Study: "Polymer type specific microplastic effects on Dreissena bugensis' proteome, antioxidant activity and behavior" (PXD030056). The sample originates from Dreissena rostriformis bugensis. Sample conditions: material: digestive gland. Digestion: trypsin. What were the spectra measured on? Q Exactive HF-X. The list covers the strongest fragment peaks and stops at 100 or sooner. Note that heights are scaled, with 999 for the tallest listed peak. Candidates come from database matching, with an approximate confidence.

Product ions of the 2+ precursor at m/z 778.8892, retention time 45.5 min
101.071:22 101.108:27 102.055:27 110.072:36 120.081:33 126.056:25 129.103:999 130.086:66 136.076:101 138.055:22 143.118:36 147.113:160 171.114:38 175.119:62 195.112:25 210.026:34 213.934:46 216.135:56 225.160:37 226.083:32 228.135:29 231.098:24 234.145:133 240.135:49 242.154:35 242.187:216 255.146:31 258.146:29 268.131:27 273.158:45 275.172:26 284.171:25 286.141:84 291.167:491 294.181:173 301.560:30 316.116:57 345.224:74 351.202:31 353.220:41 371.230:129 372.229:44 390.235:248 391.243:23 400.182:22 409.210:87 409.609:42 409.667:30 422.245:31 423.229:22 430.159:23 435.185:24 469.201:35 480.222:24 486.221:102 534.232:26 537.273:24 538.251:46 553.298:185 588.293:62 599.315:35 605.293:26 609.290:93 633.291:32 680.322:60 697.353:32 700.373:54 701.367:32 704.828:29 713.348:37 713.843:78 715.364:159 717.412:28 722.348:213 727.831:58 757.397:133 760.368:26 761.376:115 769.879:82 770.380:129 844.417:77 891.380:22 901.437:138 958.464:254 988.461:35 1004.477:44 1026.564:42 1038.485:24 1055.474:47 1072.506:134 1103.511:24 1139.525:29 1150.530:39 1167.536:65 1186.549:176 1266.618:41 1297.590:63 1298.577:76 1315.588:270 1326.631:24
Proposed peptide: LKENNGGSGFYVGSK - very strong
Modified residues: none; Elemental formula: C68H105N19O23; Monoisotopic mass: 1555.7631 Da; Precursor error: +0.5 ppm; Cleavages seen: 14 of 14; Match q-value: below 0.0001; From protein: Glutathione S-transferase (DPMN_004070, A0A9D4MMX5); Observed mass: 1555.764 Da
Identified fragments: 101.108 is Imm-K, 102.055 is Imm-E, 120.081 is Imm-F, 129.103 is y1-H2O, 130.086 is y1-NH3, 136.076 is Imm-Y, 147.113 is y1, 216.135 is y2-H2O, 225.160 is b2-NH3, 234.145 is y2, 240.135 is int(KE-H2O), 242.187 is b2, 258.146 is int(KE), 273.158 is y3-H2O, 291.167 is y3, 353.220 is b3-H2O, 371.230 is b3, 372.229 is y4-H2O, 390.235 is y4, 553.298 is y5, 599.315 is b5, 700.373 is y6, 713.348 is b7, 713.843 is y14-NH3²⁺, 722.348 is y14²⁺, 757.397 is y7, 769.879 is precursor-H2O²⁺, 770.380 is precursor-NH3²⁺, 844.417 is y8, 901.437 is y9, 958.464 is y10, 1004.477 is b10, 1055.474 is y11-NH3, 1072.506 is y11, 1150.530 is b11-NH3, 1167.536 is b11, 1186.549 is y12, 1266.618 is b12, 1297.590 is y13-H2O, 1298.577 is y13-NH3, 1315.588 is y13